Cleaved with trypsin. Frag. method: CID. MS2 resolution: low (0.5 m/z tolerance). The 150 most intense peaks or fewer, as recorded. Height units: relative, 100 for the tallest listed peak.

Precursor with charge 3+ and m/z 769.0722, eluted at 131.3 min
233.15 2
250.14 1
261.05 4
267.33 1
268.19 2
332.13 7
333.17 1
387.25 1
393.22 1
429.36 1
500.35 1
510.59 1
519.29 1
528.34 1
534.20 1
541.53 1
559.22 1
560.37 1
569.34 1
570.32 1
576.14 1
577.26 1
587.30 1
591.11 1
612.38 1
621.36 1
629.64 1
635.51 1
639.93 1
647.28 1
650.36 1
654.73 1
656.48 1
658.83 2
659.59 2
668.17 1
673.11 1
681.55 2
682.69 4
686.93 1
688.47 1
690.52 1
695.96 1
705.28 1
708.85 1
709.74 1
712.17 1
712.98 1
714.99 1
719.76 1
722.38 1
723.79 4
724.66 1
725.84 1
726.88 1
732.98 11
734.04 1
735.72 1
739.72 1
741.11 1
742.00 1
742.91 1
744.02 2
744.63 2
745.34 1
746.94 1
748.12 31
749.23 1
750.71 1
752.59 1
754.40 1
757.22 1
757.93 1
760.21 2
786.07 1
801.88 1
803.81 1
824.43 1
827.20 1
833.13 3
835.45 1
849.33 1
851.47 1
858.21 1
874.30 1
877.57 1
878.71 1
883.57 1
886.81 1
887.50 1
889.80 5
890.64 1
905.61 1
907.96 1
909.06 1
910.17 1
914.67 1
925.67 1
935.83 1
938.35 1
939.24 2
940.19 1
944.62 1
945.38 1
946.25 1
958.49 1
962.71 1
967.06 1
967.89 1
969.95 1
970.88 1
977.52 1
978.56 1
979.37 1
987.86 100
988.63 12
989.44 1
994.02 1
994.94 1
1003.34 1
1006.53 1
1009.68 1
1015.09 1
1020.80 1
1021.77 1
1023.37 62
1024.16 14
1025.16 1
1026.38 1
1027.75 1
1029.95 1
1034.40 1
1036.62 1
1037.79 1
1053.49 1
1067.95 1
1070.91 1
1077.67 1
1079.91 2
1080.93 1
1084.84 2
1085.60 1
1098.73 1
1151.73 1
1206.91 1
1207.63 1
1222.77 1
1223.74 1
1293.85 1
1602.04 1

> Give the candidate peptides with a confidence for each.
M[+15.9949]IAPVLEELAADYEGKADILK
How sure: firm, 99%
Next best: none in contention

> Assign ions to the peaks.
- y15 2+, 833.13
- y16 2+, 889.80
- y17 2+, 939.24
- y18 2+, 987.86
- y18 3+, 658.83
- y19 3+, 682.69
- b2, 261.05
- b3, 332.13
- y14-NH3 2+, 760.21
- b19 2+ or y19 2+, 1023.37

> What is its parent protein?
Thioredoxin (trxA, P0A0K6), residues 34 to 54; it is shared, with other genes numbering 1.

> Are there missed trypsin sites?
Number missed: 1, directly after K16.